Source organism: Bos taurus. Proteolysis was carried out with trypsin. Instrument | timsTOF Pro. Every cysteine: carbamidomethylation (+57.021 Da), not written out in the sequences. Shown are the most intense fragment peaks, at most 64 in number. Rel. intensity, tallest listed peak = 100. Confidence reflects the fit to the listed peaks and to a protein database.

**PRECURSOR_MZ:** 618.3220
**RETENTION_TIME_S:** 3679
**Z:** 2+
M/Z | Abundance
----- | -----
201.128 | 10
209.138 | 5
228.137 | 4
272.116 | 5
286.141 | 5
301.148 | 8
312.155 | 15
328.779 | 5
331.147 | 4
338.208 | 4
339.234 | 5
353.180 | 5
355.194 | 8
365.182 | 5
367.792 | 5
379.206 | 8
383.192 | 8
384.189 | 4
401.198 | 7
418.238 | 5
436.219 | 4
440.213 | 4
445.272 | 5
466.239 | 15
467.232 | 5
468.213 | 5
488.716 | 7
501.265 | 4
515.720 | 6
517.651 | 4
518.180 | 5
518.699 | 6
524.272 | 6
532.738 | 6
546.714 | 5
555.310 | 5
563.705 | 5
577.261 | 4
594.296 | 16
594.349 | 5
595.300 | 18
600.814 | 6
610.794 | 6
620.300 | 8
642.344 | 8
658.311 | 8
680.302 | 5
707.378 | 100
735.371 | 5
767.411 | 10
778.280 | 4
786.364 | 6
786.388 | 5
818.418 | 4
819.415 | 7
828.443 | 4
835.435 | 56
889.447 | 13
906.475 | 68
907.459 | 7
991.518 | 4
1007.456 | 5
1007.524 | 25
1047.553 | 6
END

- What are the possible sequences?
  DLTAQIQSFGR - confident

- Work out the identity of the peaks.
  [(379.206, "y3"), (466.239, "y4"), (594.296, "y5"), (707.378, "y6"), (835.435, "y7"), (906.475, "y8"), (1007.524, "y9"), (401.198, "b4"), (642.344, "b6"), (818.418, "y7-NH3"), (889.447, "y8-NH3"), (312.155, "b3-H2O"), (383.192, "b4-H2O"), (301.148, "internal TAQ")]

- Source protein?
  Golgin B1 (GOLGB1, A0AAA9SMB5), residues 2738 to 2748.